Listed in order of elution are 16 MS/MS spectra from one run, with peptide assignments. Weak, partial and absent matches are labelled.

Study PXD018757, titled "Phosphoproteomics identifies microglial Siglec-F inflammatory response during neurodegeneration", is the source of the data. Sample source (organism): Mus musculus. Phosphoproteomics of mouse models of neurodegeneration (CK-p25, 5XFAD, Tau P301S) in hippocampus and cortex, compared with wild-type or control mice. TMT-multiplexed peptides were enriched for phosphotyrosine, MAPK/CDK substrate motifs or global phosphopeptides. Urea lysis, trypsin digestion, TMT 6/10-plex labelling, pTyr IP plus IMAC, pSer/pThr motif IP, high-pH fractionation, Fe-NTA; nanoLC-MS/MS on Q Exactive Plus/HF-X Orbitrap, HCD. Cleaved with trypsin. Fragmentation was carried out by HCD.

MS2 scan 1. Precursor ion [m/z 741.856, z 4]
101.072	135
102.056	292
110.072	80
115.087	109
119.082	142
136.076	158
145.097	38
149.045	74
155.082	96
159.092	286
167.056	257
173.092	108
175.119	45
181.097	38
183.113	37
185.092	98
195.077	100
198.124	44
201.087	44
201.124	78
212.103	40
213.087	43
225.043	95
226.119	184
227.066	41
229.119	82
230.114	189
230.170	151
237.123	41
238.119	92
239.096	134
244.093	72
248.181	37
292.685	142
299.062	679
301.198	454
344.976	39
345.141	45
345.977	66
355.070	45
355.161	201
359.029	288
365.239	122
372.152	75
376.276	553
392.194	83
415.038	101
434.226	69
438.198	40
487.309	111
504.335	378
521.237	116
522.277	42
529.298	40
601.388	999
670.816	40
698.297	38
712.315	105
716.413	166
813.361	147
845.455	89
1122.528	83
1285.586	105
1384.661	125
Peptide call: (+229.16)-TQDQQEYYVTT(+79.97)PGAEVEDPQK(+229.16)
Conf.: 0.80
Other candidates: (+229.16)-TQDQQEYYVT(+79.97)TPGAEVEDPQK(+229.16) (prob. 0.10)
Explained peaks for the leading candidate: 376.276 [y1] | 504.335 [y2] | 601.388 [y3] | 301.198 [y3(2+)] | 716.413 [y4] | 845.455 [y5] | 1122.528 [b7] | 1285.586 [b8] | 1384.661 [b9] | 487.309 [y2-NH3] | 292.685 [y3-NH3(2+)] | 226.119 [internal PGA] | 355.161 [internal PGAE] | 372.152 [internal QDQ] | 101.072 [imm(Q)] | 102.056 [imm(E)] | 136.076 [imm(Y)] | 230.170 [whole tag]

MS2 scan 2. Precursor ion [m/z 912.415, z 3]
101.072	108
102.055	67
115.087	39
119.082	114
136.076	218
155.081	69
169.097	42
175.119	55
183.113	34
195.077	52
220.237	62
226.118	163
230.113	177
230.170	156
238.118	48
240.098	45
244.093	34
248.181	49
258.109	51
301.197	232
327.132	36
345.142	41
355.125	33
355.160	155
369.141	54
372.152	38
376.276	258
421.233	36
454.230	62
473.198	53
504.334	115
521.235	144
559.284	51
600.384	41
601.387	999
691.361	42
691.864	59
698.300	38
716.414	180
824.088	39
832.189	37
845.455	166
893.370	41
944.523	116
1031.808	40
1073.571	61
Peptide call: none found

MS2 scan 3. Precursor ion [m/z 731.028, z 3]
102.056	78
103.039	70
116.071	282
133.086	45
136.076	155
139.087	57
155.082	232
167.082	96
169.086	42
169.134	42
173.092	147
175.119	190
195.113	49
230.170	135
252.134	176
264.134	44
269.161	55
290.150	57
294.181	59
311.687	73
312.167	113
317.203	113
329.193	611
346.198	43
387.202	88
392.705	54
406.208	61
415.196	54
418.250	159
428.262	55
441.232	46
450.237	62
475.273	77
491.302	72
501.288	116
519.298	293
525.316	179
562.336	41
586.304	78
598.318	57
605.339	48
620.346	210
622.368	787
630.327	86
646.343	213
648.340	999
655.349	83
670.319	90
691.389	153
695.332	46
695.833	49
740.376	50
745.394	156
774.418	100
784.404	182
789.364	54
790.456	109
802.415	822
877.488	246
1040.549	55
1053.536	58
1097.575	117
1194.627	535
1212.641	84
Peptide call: (+229.16)-STTEPGPPGYSVS(+79.97)PPVPGR
Conf.: 0.99
Other candidates: nothing close
Explained peaks: 175.119 [y1] | 329.193 [y3] | 428.262 [y4] | 525.316 [y5] | 622.368 [y6] | 311.687 [y6(2+)] | 789.364 [y7] | 695.332 [y13(2+)] | 317.203 [b1] | 418.250 [b2] | 519.298 [b3] | 648.340 [b4] | 745.394 [b5] | 802.415 [b6] | 1053.536 [b9] | 312.167 [y3-NH3] | 605.339 [y6-NH3] | 691.389 [y7-H3PO4] | 346.198 [y7-H3PO4(2+)] | 790.456 [y8-H3PO4] | 877.488 [y9-H3PO4] | 1040.549 [y10-H3PO4] | 1097.575 [y11-H3PO4] | 1194.627 [y12-H3PO4] | 646.343 [y13-H3PO4(2+)] | 501.288 [b3-H2O] | 630.327 [b4-H2O] | 784.404 [b6-H2O] | 491.302 [a3] | 620.346 [a4] | 774.418 [a6] | 155.082 [internal PG] | 195.113 [internal PP] | 252.134 [internal PGP] | 294.181 [internal PPV] | 406.208 [internal PGPPG] | 415.196 [internal PPGY] | 102.056 [imm(E)] | 136.076 [imm(Y)] | 230.170 [whole tag] | 695.833 [y13(2+) iso1]

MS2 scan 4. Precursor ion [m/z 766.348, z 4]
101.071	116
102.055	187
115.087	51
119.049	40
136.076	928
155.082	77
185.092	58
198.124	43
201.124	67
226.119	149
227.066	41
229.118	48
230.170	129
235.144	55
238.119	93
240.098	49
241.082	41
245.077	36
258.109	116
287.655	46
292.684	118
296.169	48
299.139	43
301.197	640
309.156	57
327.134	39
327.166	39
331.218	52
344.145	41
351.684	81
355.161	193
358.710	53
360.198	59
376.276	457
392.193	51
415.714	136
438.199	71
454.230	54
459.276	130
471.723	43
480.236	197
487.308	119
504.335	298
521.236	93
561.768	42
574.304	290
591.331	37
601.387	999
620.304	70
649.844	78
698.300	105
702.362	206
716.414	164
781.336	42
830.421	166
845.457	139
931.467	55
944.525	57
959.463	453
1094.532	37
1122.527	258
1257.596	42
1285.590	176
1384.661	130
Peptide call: no confident match

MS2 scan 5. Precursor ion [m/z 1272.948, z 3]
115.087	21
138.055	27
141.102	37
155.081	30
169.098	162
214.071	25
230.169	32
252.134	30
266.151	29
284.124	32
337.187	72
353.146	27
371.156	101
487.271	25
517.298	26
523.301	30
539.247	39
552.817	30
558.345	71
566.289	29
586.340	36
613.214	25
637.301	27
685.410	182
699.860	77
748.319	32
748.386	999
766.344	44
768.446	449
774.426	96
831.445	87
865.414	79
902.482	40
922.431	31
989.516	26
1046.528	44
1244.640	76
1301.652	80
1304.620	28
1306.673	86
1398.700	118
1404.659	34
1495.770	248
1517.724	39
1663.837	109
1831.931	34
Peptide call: unidentified

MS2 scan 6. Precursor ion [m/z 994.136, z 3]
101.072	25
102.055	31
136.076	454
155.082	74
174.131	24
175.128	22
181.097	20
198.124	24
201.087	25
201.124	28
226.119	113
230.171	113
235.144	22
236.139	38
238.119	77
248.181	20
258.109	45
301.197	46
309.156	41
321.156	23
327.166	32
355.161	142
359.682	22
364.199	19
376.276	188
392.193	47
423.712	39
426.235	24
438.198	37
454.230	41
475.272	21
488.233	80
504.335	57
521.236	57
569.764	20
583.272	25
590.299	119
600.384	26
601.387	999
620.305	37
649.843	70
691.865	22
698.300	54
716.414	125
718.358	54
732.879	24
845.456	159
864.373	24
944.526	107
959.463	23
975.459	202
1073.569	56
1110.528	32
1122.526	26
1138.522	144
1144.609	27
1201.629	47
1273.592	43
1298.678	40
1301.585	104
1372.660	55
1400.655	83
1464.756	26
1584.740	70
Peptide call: not identified

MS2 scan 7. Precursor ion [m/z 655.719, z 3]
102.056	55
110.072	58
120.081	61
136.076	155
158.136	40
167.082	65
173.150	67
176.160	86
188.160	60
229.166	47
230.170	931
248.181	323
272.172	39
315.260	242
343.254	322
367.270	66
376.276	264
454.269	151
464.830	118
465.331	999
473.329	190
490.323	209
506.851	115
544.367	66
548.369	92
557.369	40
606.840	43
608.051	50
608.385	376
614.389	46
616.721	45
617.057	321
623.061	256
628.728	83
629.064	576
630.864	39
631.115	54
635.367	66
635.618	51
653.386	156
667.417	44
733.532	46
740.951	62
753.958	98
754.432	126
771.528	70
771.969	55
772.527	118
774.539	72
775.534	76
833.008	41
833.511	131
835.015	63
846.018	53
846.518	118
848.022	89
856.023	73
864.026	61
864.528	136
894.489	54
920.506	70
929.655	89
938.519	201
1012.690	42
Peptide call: (+229.16)-IFYTTT(+79.97)PVK(+229.16)K(+229.16)
Conf.: 0.98
Other candidates: nothing close
Explained peaks: 376.276 [y1] | 733.532 [y2] | 367.270 [y2(2+)] | 929.655 [y4] | 465.331 [y4(2+)] | 343.254 [b1] | 490.323 [b2] | 653.386 [b3] | 754.432 [b4] | 1012.690 [y5-H3PO4] | 506.851 [y5-H3PO4(2+)] | 557.369 [y6-H3PO4(2+)] | 938.519 [b6-H3PO4] | 315.260 [a1] | 623.061 [precursor-H3PO4(3+)] | 120.081 [imm(F)] | 136.076 [imm(Y)] | 230.170 [whole tag]

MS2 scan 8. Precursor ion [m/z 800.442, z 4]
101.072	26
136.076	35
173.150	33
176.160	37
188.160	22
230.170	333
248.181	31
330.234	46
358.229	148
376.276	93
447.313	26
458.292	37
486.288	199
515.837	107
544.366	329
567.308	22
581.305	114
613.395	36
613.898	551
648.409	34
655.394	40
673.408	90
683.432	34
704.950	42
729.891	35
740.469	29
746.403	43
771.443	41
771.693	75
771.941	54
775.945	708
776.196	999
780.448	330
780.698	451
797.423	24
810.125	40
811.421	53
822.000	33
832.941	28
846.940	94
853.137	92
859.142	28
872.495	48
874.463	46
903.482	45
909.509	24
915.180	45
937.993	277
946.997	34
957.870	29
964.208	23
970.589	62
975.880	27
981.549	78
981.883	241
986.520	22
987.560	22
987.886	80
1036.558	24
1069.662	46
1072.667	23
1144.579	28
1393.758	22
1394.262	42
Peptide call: (+229.16)-QQPYQMRPSLYALS(+79.97)PVK(+229.16)EPAK(+229.16)
Conf.: 0.99
Other candidates: nothing close
Explained peaks: 376.276 [y1] | 447.313 [y2] | 544.366 [y3] | 673.408 [y4] | 515.837 [y5(2+)] | 613.898 [y7(2+)] | 358.229 [b1] | 486.288 [b2] | 746.403 [b4] | 874.463 [b5] | 581.305 [b7(2+)] | 729.891 [b10(2+)] | 811.421 [b11(2+)] | 846.940 [b12(2+)] | 903.482 [b13(2+)] | 655.394 [y4-H2O] | 648.409 [y8-H3PO4(2+)] | 704.950 [y9-H3PO4(2+)] | 740.469 [y10-H3PO4(2+)] | 780.448 [y10-H2O(2+)] | 822.000 [y11-H3PO4(2+)] | 970.589 [y14-H3PO4(2+)] | 1144.579 [b7-NH3] | 937.993 [b14-H3PO4(2+)] | 986.520 [b15-H3PO4(2+)] | 330.234 [a1] | 458.292 [a2] | 775.945 [precursor-H3PO4(4+)] | 683.432 [internal PVK(+229.16)E] | 101.072 [imm(Q)] | 136.076 [imm(Y)] | 230.170 [whole tag] | 776.196 [precursor-H3PO4(4+) iso1]

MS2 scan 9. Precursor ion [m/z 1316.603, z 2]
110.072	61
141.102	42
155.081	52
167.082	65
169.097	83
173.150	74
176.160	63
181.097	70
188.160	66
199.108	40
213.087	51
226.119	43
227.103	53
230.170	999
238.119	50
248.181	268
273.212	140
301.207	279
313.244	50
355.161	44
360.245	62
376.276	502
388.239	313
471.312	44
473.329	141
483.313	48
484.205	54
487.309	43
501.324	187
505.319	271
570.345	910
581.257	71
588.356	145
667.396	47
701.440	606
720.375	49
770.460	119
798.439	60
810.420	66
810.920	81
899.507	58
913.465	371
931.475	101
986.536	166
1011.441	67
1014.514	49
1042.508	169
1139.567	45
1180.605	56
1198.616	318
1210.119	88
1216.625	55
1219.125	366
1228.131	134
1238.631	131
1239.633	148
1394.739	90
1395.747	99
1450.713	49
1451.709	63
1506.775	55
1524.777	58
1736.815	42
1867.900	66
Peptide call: (+229.16)-ASLS(+79.97)PMDEPVPDSES(+79.97)PVEK(+229.16)
Conf.: 0.95
Other candidates: nothing close
Explained peaks: 376.276 [y1] | 505.319 [y2] | 701.440 [y4] | 301.207 [b1] | 388.239 [b2] | 501.324 [b3] | 1011.441 [b7] | 487.309 [y2-H2O] | 770.460 [y5-H3PO4] | 899.507 [y6-H3PO4] | 986.536 [y7-H3PO4] | 1198.616 [y9-H3PO4] | 1394.739 [y11-H3PO4] | 483.313 [b3-H2O] | 570.345 [b4-H3PO4] | 667.396 [b5-H3PO4] | 798.439 [b6-H3PO4] | 913.465 [b7-H3PO4] | 1042.508 [b8-H3PO4] | 1139.567 [b9-H3PO4] | 1238.631 [b10-H3PO4] | 1450.713 [b12-H3PO4] | 273.212 [a1] | 360.245 [a2] | 473.329 [a3] | 199.108 [internal EP-CO] | 213.087 [internal PD] | 227.103 [internal EP] | 230.170 [whole tag] | 1239.633 [b10-H3PO4 iso1] | 1395.747 [y11-H3PO4 iso1] | 1451.709 [b12-H3PO4 iso1]

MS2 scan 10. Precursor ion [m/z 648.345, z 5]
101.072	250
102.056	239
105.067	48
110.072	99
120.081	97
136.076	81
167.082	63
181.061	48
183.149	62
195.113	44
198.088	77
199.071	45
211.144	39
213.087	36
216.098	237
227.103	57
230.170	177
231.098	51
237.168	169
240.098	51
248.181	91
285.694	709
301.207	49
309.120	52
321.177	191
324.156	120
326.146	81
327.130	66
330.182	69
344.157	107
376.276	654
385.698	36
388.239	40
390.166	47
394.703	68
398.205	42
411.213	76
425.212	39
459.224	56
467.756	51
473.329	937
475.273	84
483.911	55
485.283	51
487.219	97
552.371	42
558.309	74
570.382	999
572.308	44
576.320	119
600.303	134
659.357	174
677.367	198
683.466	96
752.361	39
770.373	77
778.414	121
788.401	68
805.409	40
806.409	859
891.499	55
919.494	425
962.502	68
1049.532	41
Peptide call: (+229.16)-ASSTTELPPEYLTSPLSQQS(+79.97)QLPPK(+229.16)
Conf.: 0.35
Other candidates: (+229.16)-ASSTTELPPEYLTS(+79.97)PLSQQSQLPPK(+229.16) (prob. 0.30); (+229.16)-ASSTTELPPEYLTSPLS(+79.97)QQSQLPPK(+229.16) (prob. 0.10); (+229.16)-ASSTTELPPEY(+79.97)LTSPLSQQSQLPPK(+229.16) (prob. 0.10)
Explained peaks for the leading candidate: 376.276 [y1] | 473.329 [y2] | 237.168 [y2(2+)] | 570.382 [y3] | 285.694 [y3(2+)] | 683.466 [y4] | 301.207 [b1] | 388.239 [b2] | 475.273 [b3] | 576.320 [b4] | 677.367 [b5] | 806.409 [b6] | 919.494 [b7] | 552.371 [y3-H2O] | 558.309 [b4-H2O] | 659.357 [b5-H2O] | 788.401 [b6-H2O] | 778.414 [a6] | 891.499 [a7] | 183.149 [internal LP-CO] | 195.113 [internal PP] | 198.088 [internal SQ-H2O] | 211.144 [internal LP] | 213.087 [internal TE-H2O] | 216.098 [internal SQ] | 227.103 [internal PE] | 231.098 [internal TE] | 324.156 [internal PPE] | 326.146 [internal SQQ-H2O] | 344.157 [internal SQQ] | 390.166 [internal PEY] | 487.219 [internal PPEY] | 600.303 [internal PPEYL] | 101.072 [imm(Q)] | 102.056 [imm(E)] | 136.076 [imm(Y)] | 230.170 [whole tag]

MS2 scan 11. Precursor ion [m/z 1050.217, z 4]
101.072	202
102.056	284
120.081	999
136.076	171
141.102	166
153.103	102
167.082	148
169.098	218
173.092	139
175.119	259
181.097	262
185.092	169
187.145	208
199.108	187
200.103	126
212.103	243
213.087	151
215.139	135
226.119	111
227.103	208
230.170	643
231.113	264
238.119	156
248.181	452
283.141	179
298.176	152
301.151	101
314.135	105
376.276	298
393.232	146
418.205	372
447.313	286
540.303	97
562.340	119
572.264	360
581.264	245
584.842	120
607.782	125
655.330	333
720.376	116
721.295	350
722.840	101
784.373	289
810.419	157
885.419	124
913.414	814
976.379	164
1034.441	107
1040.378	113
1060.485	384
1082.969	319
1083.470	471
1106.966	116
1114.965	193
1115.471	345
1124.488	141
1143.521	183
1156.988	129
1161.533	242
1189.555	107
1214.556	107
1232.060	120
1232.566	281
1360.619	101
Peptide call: (+229.16)-YFDEEFTAQTITIT(+79.97)PPEK(+229.16)YDDDGM(+15.99)DGMDNER
Conf.: 0.55
Other candidates: (+229.16)-YFDEEFTAQTIT(+79.97)ITPPEK(+229.16)YDDDGM(+15.99)DGMDNER (prob. 0.15); (+229.16)-YFDEEFTAQT(+79.97)ITITPPEK(+229.16)YDDDGM(+15.99)DGMDNER (prob. 0.15); (+229.16)-YFDEEFTAQTITITPPEK(+229.16)Y(+79.97)DDDGM(+15.99)DGMDNER (prob. 0.05)
Explained peaks for the leading candidate: 175.119 [y1] | 418.205 [y3] | 721.295 [y6] | 1040.378 [y9] | 1114.965 [y17(2+)] | 393.232 [b1] | 540.303 [b2] | 655.330 [b3] | 784.373 [b4] | 913.414 [b5] | 1060.485 [b6] | 1161.533 [b7] | 1232.566 [b8] | 1360.619 [b9] | 976.379 [y9-CH4SO] | 1082.969 [y17-CH4SO(2+)] | 1143.521 [b7-H2O] | 1214.556 [b8-H2O] | 885.419 [a5] | 283.141 [internal TAQ-H2O] | 301.151 [internal TAQ] | 101.072 [imm(Q)] | 102.056 [imm(E)] | 120.081 [imm(F)] | 136.076 [imm(Y)] | 230.170 [whole tag] | 1083.470 [y17-CH4SO(2+) iso1] | 1115.471 [y17(2+) iso1]

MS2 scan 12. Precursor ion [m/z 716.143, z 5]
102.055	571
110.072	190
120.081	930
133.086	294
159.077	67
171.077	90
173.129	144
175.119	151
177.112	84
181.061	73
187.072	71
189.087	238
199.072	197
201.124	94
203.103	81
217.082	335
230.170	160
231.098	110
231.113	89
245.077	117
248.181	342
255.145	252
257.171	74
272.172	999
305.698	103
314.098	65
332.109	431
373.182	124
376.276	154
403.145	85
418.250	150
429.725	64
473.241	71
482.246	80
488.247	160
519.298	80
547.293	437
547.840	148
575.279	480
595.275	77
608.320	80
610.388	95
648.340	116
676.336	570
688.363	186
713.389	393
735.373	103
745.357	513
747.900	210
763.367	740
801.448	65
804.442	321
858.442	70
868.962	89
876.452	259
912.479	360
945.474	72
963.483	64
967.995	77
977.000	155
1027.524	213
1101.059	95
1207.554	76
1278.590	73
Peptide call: (+229.16)-STEESLSEDAFTESELS(+79.97)PIREELLSSEPR
Conf.: 0.99
Other candidates: nothing close
Explained peaks: 175.119 [y1] | 272.172 [y2] | 488.247 [y4] | 575.279 [y5] | 688.363 [y6] | 801.448 [y7] | 608.320 [y10(2+)] | 713.389 [y12(2+)] | 418.250 [b2] | 547.293 [b3] | 676.336 [b4] | 763.367 [b5] | 876.452 [b6] | 963.483 [b7] | 1207.554 [b9] | 1278.590 [b10] | 255.145 [y2-NH3] | 912.479 [y8-H2O] | 747.900 [y13-H3PO4(2+)] | 804.442 [y14-H3PO4(2+)] | 868.962 [y15-H3PO4(2+)] | 977.000 [y17-H3PO4(2+)] | 1027.524 [y18-H3PO4(2+)] | 1101.059 [y19-H3PO4(2+)] | 745.357 [b5-H2O] | 858.442 [b6-H2O] | 945.474 [b7-H2O] | 519.298 [a3] | 648.340 [a4] | 735.373 [a5] | 159.077 [internal DA-CO] | 173.129 [internal SL-CO] | 187.072 [internal DA] | 189.087 [internal ES-CO] | 199.072 [internal ES-H2O] | 201.124 [internal SL] | 203.103 [internal TE-CO] | 217.082 [internal ES] | 231.098 [internal TE] | 245.077 [internal ED] | 314.098 [internal SED-H2O] | 332.109 [internal SED] | 403.145 [internal SEDA] | 102.055 [imm(E)] | 120.081 [imm(F)] | 230.170 [whole tag]

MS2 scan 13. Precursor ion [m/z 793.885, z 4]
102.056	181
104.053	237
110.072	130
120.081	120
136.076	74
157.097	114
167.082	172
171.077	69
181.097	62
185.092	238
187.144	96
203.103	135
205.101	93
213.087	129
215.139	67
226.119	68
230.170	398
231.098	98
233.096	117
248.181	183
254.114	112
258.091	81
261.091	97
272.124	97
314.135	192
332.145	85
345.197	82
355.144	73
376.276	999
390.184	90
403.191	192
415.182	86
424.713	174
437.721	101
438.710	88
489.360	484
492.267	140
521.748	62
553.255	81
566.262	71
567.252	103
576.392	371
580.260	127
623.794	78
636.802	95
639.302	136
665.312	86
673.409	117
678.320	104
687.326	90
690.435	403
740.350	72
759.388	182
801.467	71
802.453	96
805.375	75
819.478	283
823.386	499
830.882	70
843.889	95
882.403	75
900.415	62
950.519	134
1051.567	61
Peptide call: (+229.16)-DFM(+15.99)TT(+79.97)PPC(+57.02)ITTETISTTMENSLK(+229.16)
Conf.: 0.90
Other candidates: nothing close
Explained peaks: 376.276 [y1] | 489.360 [y2] | 576.392 [y3] | 690.435 [y4] | 819.478 [y5] | 950.519 [y6] | 1051.567 [y7] | 345.197 [b1] | 492.267 [b2] | 639.302 [b3] | 740.350 [b4] | 673.409 [y4-NH3] | 801.467 [y5-H2O] | 802.453 [y5-NH3] | 823.386 [b5-H3PO4] | 185.092 [internal TT-H2O] | 187.144 [internal IT-CO] | 203.103 [internal TT] | 205.101 [internal TM-CO] | 213.087 [internal TE-H2O] | 215.139 [internal IT] | 231.098 [internal TE] | 233.096 [internal TM] | 258.091 [internal PC(+57.02)] | 261.091 [internal ME] | 314.135 [internal TTE-H2O] | 332.145 [internal TTE] | 355.144 [internal PPC(+57.02)] | 102.056 [imm(E)] | 104.053 [imm(M)] | 120.081 [imm(F)] | 230.170 [whole tag]

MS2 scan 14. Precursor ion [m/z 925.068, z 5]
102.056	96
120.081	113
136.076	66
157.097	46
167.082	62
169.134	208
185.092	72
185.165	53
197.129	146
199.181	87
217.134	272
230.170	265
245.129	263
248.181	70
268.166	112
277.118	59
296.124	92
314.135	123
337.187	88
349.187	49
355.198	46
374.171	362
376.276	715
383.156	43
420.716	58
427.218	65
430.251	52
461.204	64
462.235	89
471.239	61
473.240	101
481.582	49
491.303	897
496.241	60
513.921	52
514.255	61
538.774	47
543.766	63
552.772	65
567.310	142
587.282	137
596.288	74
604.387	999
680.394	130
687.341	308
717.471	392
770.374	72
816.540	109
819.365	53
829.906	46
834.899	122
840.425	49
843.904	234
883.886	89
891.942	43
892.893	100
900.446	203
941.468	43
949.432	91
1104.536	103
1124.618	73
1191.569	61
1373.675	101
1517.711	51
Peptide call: (+229.16)-AEHIC(+57.02)TYSLS(+79.97)PSELPVASVEK(+229.16)DS(+79.97)PESPFEVIIDK(+229.16)
Conf.: 0.40
Other candidates: (+229.16)-AEHIC(+57.02)TYSLS(+79.97)PSELPVASVEK(+229.16)DSPES(+79.97)PFEVIIDK(+229.16) (prob. 0.30); (+229.16)-AEHIC(+57.02)TYSLS(+79.97)PSELPVAS(+79.97)VEK(+229.16)DSPESPFEVIIDK(+229.16) (prob. 0.10)
Explained peaks for the leading candidate: 376.276 [y1] | 491.303 [y2] | 604.387 [y3] | 717.471 [y4] | 816.540 [y5] | 430.251 [b2] | 567.310 [b3] | 680.394 [b4] | 840.425 [b5] | 420.716 [b5(2+)] | 941.468 [b6] | 471.239 [b6(2+)] | 1104.536 [b7] | 552.772 [b7(2+)] | 1191.569 [b8] | 596.288 [b8(2+)] | 892.893 [b13(2+)] | 949.432 [b14(2+)] | 462.235 [b6-H2O(2+)] | 543.766 [b7-H2O(2+)] | 587.282 [b8-H2O(2+)] | 1373.675 [b10-H3PO4] | 687.341 [b10-H3PO4(2+)] | 819.365 [b12-H2O(2+)] | 843.904 [b13-H3PO4(2+)] | 883.886 [b13-H2O(2+)] | 900.446 [b14-H3PO4(2+)] | 157.097 [internal PS-CO] | 167.082 [internal PS-H2O] | 169.134 [internal PV-CO] | 185.092 [internal PS] | 197.129 [internal PV] | 217.134 [internal PF-CO] | 245.129 [internal PF] | 268.166 [internal PVA] | 277.118 [internal FE] | 296.124 [internal PSE-H2O] | 314.135 [internal PSE] | 355.198 [internal PVAS] | 374.171 [internal PFE] | 427.218 [internal PSEL] | 461.204 [internal ESPF] | 473.240 [internal PFEV] | 102.056 [imm(E)] | 120.081 [imm(F)] | 136.076 [imm(Y)] | 230.170 [whole tag]

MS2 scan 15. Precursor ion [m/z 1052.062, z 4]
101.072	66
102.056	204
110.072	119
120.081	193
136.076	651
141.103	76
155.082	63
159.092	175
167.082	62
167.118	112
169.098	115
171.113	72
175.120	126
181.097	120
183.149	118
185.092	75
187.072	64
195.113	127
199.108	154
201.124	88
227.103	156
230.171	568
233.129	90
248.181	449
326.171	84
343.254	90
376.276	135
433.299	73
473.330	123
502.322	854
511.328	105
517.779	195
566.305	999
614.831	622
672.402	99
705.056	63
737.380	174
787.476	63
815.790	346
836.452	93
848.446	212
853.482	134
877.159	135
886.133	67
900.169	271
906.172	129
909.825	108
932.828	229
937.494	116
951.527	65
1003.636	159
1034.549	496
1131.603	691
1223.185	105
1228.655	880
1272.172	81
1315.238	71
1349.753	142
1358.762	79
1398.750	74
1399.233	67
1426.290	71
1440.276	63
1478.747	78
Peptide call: (+229.16)-ISK(+229.16)FS(+79.97)PIEEAK(+229.16)DVESDLASYPPPTVSSSLTSR
Conf.: 0.75
Other candidates: (+229.16)-IS(+79.97)K(+229.16)FSPIEEAK(+229.16)DVESDLASYPPPTVSSSLTSR (prob. 0.15)
Explained peaks for the leading candidate: 175.120 [y1] | 737.380 [y7] | 836.452 [y8] | 937.494 [y9] | 1034.549 [y10] | 517.779 [y10(2+)] | 1131.603 [y11] | 566.305 [y11(2+)] | 1228.655 [y12] | 614.831 [y12(2+)] | 1478.747 [y14] | 343.254 [b1] | 705.056 [b12(3+)] | 1272.172 [b16(2+)] | 848.446 [b16(3+)] | 886.133 [b17(3+)] | 909.825 [b18(3+)] | 1003.636 [b5-H3PO4] | 502.322 [b5-H3PO4(2+)] | 1223.185 [b16-H3PO4(2+)] | 1315.238 [b18-H3PO4(2+)] | 1358.762 [b19-H3PO4(2+)] | 1398.750 [b19-H2O(2+)] | 1399.233 [b19-NH3(2+)] | 1440.276 [b20-H3PO4(2+)] | 167.118 [internal PP-CO] | 171.113 [internal PT-CO] | 181.097 [internal PT-H2O] | 195.113 [internal PP] | 199.108 [internal PT] | 201.124 [internal TV] | 102.056 [imm(E)] | 120.081 [imm(F)] | 136.076 [imm(Y)] | 230.171 [whole tag]

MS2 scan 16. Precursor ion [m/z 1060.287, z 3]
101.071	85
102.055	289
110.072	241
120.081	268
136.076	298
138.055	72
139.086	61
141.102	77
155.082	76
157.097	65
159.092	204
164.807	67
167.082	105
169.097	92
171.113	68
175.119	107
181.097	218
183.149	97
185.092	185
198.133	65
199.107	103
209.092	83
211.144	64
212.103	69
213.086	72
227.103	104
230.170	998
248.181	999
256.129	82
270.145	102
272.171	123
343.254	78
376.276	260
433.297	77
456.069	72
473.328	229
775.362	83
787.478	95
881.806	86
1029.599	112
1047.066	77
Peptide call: no peptide assigned